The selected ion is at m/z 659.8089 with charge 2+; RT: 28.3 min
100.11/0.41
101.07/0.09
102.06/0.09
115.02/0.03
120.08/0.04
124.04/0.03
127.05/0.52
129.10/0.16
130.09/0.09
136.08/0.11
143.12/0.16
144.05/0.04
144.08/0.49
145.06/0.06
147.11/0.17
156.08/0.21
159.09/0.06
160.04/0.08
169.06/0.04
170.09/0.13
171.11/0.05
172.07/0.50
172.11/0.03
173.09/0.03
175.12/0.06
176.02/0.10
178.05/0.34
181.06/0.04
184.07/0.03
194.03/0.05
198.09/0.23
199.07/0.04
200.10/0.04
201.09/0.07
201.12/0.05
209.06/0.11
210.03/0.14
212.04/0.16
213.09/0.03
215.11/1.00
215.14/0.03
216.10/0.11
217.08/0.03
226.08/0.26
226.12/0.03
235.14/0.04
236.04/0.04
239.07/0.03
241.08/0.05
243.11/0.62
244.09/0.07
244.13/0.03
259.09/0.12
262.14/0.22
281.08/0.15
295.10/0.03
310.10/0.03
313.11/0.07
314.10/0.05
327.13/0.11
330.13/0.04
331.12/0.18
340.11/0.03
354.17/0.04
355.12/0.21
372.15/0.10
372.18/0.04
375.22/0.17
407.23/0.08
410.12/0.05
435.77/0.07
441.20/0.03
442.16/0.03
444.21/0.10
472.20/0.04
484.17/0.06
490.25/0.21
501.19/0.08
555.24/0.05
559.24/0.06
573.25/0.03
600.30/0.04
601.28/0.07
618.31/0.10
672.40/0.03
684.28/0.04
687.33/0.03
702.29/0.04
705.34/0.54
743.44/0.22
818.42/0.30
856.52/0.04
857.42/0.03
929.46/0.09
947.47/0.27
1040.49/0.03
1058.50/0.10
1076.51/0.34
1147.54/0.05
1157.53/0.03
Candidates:
* (cam)-NAEELSQDLDK: 0.75
Observed mass: 1317.603 Da
Peak annotations: a2 at 215.11 | b2 at 243.11 | y6 at 705.34 | b1 at 172.07 | a1 at 144.08 | y9 at 1076.51 | y7 at 818.42 | y8 at 947.47 | b2-17 at 226.08 | int. SQ-18 at 198.09 | y2 at 262.14 | y4 at 490.25 | b3-17 at 355.12 | int. SQD at 331.12 | y3 at 375.22 | y1 at 147.11 | y1-18 at 129.10 | int. EE at 259.09 | int. SQ at 216.10 | b3 at 372.15 | y9-18 at 1058.50 | int. LSQD at 444.21 | y5 at 618.31 | y8-18 at 929.46 | imm. E at 102.06 | y1-17 at 130.09 | imm. Q at 101.07 | b4 at 501.19 | y5-17 at 601.28 | int. QD at 244.09 | int. SQD-18 at 313.11 | int. AE at 201.09 | b4-17 at 484.17 | int. EE-18 at 241.08 | y10 at 1147.54 | int. LS at 201.12 | int. EEL at 372.18 | int. QDLD at 472.20 | b6-17 at 684.28 | int. EEL-18 at 354.17 | y5-18 at 600.30 | int. AEE at 330.13 | int. AE-28 at 173.09 | y6-18 at 687.33 | y2-18 at 244.13

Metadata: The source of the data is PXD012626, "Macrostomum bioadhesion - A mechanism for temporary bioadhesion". Source species: Macrostomum lignano. The sample: strain: DV1; material: adhesive footprints. Peptides were generated by digestion with trypsin. Data were collected with HCD fragmentation on Q Exactive.